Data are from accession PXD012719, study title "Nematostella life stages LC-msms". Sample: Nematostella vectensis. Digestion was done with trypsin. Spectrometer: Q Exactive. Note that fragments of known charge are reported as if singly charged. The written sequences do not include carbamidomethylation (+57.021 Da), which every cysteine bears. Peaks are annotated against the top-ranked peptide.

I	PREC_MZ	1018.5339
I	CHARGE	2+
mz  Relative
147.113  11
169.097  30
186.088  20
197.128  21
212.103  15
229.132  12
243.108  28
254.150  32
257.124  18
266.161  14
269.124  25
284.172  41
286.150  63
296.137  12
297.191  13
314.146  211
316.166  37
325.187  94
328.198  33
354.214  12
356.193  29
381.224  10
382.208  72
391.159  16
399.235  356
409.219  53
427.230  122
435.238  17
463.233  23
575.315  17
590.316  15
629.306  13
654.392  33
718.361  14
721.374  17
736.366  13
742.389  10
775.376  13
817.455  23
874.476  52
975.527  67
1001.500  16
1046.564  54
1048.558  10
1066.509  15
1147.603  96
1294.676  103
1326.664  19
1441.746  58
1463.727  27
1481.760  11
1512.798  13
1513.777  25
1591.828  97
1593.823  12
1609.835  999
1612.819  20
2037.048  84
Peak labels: y1 at 147.113, y2 at 284.172, y6 at 654.392, y7 at 817.455, y8 at 874.476, y9 at 975.527, y10 at 1046.564, y11 at 1147.603, y12 at 1294.676, y13 at 1441.746, y13^2+ at 721.374, y15 at 1609.835, b3 at 186.088, b4 at 257.124, b5 at 314.146, b6 at 427.230, b9 at 742.389, y2-H2O at 266.161, y15-H2O at 1591.828, b5-H2O at 296.137, b6-H2O at 409.219, a5 at 286.150, a6 at 399.235, PA internal at 169.097, GGAG internal at 243.108, PAF internal at 316.166, PAFF internal at 463.233
Ranking: {"AGGAGIPAFFTATGYGTLVHK": 0.99}
Modified residues: none
Chemical formula: C95H142N24O26
Calculated mass: 2035.0527 Da
Mass error: +0.3 ppm
Backbone bonds with an ion: 14 of 20
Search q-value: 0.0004
Protein match: Succinyl-CoA:3-ketoacid-coenzyme A transferase (NEMVEDRAFT_v1g180278, A7RNT1)
Order not fixed by the main ion series: A1-G3, P7-A8, G16-V19